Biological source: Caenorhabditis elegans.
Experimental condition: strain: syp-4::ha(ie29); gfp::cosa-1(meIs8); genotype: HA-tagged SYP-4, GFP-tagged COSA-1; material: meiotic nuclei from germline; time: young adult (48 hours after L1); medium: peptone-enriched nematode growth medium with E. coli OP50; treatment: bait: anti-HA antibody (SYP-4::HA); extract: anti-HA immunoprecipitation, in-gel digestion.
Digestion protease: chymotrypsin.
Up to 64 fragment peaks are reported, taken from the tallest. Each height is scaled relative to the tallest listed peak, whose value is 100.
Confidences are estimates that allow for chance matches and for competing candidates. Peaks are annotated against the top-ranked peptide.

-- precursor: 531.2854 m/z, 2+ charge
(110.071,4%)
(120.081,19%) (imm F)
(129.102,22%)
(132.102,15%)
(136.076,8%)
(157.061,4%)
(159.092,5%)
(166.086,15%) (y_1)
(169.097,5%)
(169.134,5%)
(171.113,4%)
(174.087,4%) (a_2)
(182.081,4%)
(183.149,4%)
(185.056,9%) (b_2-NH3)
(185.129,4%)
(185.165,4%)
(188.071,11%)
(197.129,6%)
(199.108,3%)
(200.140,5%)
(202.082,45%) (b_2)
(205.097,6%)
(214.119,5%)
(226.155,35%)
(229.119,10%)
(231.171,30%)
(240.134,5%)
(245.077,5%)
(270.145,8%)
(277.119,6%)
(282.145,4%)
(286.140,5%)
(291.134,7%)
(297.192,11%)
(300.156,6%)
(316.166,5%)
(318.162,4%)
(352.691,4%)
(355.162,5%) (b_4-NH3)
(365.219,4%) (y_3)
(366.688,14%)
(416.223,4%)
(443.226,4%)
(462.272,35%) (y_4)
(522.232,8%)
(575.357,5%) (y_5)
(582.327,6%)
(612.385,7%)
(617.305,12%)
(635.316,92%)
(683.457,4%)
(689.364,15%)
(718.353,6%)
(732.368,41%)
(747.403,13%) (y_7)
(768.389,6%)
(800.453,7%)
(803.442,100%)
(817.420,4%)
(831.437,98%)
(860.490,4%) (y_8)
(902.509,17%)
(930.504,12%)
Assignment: SNIGDIPKAF (very strong)
Mods: none
Formula: C48H76N12O15
Theoretical neutral mass: 1060.5553 Da
Matched intensity: 18%
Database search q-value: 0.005
Source protein: Uncharacterized protein T19C3.5 (T19C3.5, Q10011)